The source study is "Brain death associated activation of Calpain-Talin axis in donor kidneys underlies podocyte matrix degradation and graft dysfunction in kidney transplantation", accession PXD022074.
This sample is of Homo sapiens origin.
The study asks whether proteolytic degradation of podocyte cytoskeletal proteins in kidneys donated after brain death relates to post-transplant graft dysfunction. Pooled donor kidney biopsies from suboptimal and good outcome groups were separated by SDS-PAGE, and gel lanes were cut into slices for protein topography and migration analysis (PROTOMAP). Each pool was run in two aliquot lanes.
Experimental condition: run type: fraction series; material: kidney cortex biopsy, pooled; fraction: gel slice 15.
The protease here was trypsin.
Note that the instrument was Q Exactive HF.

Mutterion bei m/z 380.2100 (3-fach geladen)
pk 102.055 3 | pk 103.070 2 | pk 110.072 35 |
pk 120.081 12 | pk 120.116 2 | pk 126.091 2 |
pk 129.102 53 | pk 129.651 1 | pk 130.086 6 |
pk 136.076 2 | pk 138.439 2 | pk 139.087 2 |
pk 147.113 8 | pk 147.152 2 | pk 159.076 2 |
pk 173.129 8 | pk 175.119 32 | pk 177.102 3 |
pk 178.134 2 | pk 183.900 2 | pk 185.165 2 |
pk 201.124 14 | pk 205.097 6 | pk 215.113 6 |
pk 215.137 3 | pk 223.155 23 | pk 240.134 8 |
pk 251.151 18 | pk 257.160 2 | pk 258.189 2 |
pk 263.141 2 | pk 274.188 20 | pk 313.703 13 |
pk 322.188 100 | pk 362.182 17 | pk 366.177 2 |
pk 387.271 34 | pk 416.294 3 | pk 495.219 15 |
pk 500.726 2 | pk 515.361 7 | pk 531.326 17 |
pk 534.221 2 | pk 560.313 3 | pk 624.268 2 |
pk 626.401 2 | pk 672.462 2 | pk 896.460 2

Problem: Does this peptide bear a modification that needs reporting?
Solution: No, none.

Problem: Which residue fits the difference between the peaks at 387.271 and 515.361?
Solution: Gap of 128.090 observed, consistent with residue mass 128.095 for lysine (K).

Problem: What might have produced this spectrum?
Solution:
  HIEDEKLVR: 0.90

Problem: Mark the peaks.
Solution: y_1+ +R = 175.119 | y_2+ +V = 274.188 | y_3+ +L = 387.271 | y_4+ +K = 515.361 | y_4++ = 258.189 | b_2+ +HI = 251.151 | b_4+ +ED = 495.219 | b_5+ +E = 624.268 | y_2-NH3+ = 257.160 | y_5-H2O+ = 626.401 | y_5-H2O++ = 313.703 | b_3-H2O+ = 362.182 | a_2+ = 223.155 | Imm-E = 102.055 | Imm-H = 110.072

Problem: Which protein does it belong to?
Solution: Branched-chain alpha-ketoacid dehydrogenase kinase (BCKDK, O14874), residues 179 to 187.

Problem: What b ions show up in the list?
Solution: b2, b4 and b5.